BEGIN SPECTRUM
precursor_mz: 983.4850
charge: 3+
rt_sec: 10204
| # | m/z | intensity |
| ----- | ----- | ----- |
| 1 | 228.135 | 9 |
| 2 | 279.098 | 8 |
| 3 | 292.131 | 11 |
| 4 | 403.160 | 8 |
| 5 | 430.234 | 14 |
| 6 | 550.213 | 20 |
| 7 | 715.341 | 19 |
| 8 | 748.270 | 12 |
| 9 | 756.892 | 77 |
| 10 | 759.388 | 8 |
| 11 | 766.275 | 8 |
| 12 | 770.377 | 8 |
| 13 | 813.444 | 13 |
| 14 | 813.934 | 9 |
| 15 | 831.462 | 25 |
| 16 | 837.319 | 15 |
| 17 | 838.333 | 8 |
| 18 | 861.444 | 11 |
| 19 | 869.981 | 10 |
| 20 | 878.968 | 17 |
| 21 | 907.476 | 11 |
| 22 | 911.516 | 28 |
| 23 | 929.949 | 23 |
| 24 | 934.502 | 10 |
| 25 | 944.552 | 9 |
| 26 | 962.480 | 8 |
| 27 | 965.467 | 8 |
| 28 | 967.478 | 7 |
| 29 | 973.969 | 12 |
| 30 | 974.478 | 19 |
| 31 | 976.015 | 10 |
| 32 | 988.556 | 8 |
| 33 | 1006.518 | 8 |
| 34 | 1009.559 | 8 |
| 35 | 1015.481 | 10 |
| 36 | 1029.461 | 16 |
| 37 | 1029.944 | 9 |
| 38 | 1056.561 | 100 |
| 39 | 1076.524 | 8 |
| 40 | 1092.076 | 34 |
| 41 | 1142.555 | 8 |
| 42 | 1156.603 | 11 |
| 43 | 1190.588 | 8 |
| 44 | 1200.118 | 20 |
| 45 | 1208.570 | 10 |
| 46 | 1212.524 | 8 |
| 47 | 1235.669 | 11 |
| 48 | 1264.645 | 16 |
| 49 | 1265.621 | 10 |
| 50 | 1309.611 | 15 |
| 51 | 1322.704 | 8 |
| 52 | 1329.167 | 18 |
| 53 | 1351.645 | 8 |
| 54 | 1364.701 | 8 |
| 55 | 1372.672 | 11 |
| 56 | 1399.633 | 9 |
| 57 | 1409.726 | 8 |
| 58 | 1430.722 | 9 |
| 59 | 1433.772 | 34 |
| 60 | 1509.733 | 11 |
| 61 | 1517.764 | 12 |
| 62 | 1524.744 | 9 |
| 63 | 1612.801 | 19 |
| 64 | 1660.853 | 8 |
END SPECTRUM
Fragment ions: y13++ 756.892; y14++ 813.444; y15++ 869.981; y16++ 934.502; y18++ 1056.561; y19++ 1092.076; y20++ 1156.603; y21++ 1200.118; y22++ 1264.645; y23++ 1329.167; y24++ 1372.672; b2+ 292.131; b4+ 550.213; b6+ 766.275; b7+ 837.319; b3-H2O+ 403.160; b6-H2O+ 748.270
Peptide call: (cam)-FSEESEAPFELIPGDDDARKEQIIR
P(correct): 35%
Other possibilities: n/a
Neutral mass: 2947.433 Da

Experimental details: Sample details: organism: Synechococcus; treatment: cyanophage infection. Proteins were proteolysed with trypsin. Instrument used: Q Exactive. Fragmentation used: HCD.